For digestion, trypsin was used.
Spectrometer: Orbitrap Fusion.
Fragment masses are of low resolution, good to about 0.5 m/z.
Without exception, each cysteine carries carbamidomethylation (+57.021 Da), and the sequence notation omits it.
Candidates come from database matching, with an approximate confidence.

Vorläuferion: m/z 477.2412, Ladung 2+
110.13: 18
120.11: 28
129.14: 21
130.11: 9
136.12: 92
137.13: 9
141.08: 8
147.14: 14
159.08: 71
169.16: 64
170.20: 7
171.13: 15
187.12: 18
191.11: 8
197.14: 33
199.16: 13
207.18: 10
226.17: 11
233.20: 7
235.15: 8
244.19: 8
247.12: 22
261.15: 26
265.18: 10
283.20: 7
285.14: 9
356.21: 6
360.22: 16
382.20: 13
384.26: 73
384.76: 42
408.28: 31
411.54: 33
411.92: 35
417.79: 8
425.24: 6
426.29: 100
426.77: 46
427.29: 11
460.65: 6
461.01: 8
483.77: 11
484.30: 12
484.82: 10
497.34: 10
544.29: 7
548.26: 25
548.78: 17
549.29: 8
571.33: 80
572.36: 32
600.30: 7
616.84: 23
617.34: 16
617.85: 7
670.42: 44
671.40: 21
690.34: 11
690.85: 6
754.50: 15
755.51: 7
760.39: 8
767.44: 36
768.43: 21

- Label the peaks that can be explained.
  147.14 y1 +K
261.15 y2 +N
408.28 y3 +F
571.33 y4 +Y
670.42 y5 +V
767.44 y6 +P
384.26 y6(2+)
187.12 b2 +DA
129.14 y1-H2O
244.19 y2-NH3
169.16 b2-H2O
159.08 a2
120.11 Imm-F
136.12 Imm-Y
572.36 y4 isotope
671.40 y5 isotope
768.43 y6 isotope

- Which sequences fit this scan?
  DAPVYFNK - firm